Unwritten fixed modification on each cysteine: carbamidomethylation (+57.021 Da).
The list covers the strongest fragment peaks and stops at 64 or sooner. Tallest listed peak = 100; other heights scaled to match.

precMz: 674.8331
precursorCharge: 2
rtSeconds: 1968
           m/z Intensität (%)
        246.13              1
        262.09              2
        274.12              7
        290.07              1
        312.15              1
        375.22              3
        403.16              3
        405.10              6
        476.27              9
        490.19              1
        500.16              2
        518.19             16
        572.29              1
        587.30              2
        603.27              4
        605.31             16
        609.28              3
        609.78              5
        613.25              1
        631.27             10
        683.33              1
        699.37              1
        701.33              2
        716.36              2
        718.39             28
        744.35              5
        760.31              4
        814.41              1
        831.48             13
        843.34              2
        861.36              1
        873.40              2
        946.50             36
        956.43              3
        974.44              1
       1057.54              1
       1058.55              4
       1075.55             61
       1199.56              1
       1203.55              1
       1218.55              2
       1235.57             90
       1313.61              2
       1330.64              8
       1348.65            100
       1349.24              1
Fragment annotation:
mz,ion
375.22,y3
476.27,y4
605.31,y5
718.39,y6
831.48,y7
946.50,y8
1075.55,y9
1235.57,y10
274.12,b2
403.16,b3
518.19,b4
631.27,b5
744.35,b6
873.40,b7
974.44,b8
587.30,y5-H2O
1057.54,y9-H2O
1218.55,y10-NH3
609.28,y10-H2O^2
609.78,y10-NH3^2
613.25,b5-H2O
956.43,b8-H2O
246.13,a2
603.27,a5
716.36,a6
1348.65,parent
405.10,int(CED)
Candidate: ICEDILETLDK - 0.99
Formula: C57H97N13O22S
Share of listed intensity explained: 91%
Species: Periconia digitata
Neutral mass: 1347.652 Da
Order not fixed by the main ion series: L9-K11

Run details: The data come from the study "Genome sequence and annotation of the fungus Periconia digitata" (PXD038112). The sample comes from Periconia digitata. enzyme=trypsin. These spectra were measured on timsTOF Pro.